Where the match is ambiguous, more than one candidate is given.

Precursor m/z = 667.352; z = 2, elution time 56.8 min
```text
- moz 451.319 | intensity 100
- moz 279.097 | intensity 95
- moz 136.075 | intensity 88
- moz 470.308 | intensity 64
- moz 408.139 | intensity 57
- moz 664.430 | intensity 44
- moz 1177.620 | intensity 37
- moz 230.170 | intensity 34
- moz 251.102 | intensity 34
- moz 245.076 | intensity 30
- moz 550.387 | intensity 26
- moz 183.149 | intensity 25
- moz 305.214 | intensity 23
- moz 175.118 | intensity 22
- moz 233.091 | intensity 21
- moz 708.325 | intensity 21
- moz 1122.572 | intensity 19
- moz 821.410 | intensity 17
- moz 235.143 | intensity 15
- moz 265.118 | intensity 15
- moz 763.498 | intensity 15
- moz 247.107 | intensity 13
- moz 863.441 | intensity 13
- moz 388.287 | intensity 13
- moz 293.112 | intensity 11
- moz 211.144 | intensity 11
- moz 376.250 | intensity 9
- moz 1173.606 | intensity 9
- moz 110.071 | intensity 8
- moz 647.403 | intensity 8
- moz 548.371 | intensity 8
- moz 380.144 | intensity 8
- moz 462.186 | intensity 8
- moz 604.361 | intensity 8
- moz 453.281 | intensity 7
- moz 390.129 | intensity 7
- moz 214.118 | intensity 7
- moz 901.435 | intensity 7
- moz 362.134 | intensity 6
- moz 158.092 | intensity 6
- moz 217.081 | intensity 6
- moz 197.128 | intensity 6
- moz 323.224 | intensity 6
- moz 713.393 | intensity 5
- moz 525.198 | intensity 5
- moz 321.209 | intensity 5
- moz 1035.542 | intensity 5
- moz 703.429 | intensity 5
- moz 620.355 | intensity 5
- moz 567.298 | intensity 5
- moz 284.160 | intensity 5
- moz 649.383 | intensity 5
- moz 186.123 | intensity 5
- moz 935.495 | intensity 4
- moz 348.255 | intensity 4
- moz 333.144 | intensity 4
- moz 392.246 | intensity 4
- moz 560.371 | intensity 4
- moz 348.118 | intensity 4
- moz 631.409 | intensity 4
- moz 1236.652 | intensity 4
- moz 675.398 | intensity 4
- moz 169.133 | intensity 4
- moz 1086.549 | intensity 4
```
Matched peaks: 451.319: y1 +K[TMTpro] | 550.387: y2 +V | 664.430: y3 +N | 763.498: y4 +V | 279.097: b2 +YD | 408.139: b3 +E | 647.403: y3-NH3 | 390.129: b3-H2O | 251.102: a2 | 380.144: a3 | 186.123: internal VN-CO | 214.118: internal VN | 217.081: internal DE-CO | 245.076: internal DE | 265.118: internal EY-CO | 293.112: internal EY | 136.075: immonium Y | 305.214: tag ion
Call: YDEYVNVK[TMTpro]
Estimated confidence: near certain
Other possibilities: -
Modifications: a TMTpro tag on K8; Intensity explained: 53%; Cleavages seen: 6 of 7; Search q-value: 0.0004; Source protein: Programmed cell death 6-interacting protein (Pdcd6ip, Q9WU78); Organism: Mus musculus

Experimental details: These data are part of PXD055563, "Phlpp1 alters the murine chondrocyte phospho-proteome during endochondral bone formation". The sample originates from Mus musculus. Conditions of this sample: material: chondrocytes; extract: total protein (unenriched); fraction: 05. Peptides were generated by digestion with trypsin. The instrument was Orbitrap Fusion Lumos.